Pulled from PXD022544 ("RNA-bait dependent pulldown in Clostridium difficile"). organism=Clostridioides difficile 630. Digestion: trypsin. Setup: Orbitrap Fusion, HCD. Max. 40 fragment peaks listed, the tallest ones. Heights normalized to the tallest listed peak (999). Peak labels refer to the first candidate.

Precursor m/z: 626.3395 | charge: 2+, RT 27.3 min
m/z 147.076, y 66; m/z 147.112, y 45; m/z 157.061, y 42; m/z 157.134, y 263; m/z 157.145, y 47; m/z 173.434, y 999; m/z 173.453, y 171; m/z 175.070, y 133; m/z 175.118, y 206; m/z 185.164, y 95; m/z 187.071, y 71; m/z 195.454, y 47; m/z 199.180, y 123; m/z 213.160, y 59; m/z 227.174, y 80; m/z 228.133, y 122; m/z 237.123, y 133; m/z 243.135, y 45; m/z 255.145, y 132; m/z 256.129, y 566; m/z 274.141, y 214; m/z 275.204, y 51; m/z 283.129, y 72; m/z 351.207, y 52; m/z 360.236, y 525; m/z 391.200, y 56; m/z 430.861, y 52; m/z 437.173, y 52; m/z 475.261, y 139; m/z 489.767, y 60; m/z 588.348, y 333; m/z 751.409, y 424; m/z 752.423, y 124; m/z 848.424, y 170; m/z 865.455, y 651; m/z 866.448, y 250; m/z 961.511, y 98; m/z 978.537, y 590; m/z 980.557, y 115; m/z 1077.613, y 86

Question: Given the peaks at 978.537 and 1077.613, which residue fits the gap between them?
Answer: The spacing of 99.076 matches valine (V), whose residue mass is 99.068.

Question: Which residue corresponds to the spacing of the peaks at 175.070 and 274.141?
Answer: The spacing of 99.071 matches valine (V), whose residue mass is 99.068.

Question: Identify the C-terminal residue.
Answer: Arginine, written R.

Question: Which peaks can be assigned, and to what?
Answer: [(175.118, "y1+ +R"), (360.236, "y3+ +GK"), (475.261, "y4+ +N(deam)"), (588.348, "y5+ +L"), (751.409, "y6+ +Y"), (865.455, "y7+ +N"), (978.537, "y8+ +L"), (489.767, "y8++"), (1077.613, "y9+ +V"), (175.070, "b2+ +SS"), (274.141, "b3+ +V"), (848.424, "y7-NH3+"), (961.511, "y8-NH3+"), (157.061, "b2-H2O+"), (256.129, "b3-H2O+"), (147.076, "a2+"), (185.164, "internal-VL-CO"), (213.160, "internal-VL"), (228.133, "internal-LN"), (391.200, "internal-LNY")]

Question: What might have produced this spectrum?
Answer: SSVLNYLN(deam)GKR
Estimated confidence: secure, 99%